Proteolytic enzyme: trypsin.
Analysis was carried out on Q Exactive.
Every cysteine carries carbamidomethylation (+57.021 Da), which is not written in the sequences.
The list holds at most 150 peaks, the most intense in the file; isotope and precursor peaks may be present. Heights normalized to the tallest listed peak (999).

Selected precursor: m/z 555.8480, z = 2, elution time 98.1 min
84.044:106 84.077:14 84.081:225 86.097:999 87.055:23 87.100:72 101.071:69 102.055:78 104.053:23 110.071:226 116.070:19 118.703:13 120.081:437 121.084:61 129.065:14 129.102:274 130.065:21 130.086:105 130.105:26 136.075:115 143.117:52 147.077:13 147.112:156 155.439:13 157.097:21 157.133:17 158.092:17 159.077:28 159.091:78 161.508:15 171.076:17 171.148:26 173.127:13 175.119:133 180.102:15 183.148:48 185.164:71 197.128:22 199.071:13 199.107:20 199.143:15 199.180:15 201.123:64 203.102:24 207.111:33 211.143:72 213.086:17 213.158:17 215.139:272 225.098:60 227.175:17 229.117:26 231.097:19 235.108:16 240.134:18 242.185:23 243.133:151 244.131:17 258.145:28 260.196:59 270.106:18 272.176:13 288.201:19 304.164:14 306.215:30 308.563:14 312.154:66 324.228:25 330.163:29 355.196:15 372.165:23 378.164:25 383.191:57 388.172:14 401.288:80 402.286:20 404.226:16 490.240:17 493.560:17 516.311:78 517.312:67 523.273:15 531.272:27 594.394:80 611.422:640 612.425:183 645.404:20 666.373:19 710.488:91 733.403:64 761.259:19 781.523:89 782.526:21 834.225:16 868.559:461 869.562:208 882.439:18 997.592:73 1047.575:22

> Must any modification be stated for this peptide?
None.

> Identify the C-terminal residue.
Arginine (R)

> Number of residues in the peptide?
Peptide length = 10 residues.

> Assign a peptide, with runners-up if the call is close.
LESAVPLLLR
Conf.: secure, 99%

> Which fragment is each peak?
{"84.044": "imm. E-H2O", "86.097": "imm. L/I", "87.100": "imm. L/I M+1", "102.055": "imm. E", "158.092": "y1-NH3", "159.077": "SA internal", "175.119": "y1", "183.148": "PL-CO internal", "197.128": "VP internal", "199.180": "LL-CO internal", "211.143": "PL internal", "215.139": "a2", "227.175": "LL internal", "240.134": "SAV-H2O internal", "243.133": "b2", "258.145": "SAV internal", "288.201": "y2", "306.215": "y5++", "312.154": "b3-H2O", "324.228": "PLL internal", "330.163": "b3", "355.196": "SAVP internal", "383.191": "b4-H2O", "401.288": "y3", "594.394": "y5-NH3", "611.422": "y5", "612.425": "y5 M+1", "710.488": "y6", "781.523": "y7", "782.526": "y7 M+1", "868.559": "y8", "869.562": "y8 M+1", "997.592": "y9"}

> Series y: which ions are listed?
y1, y2, y3, y5, y6, y7, y8 and y9.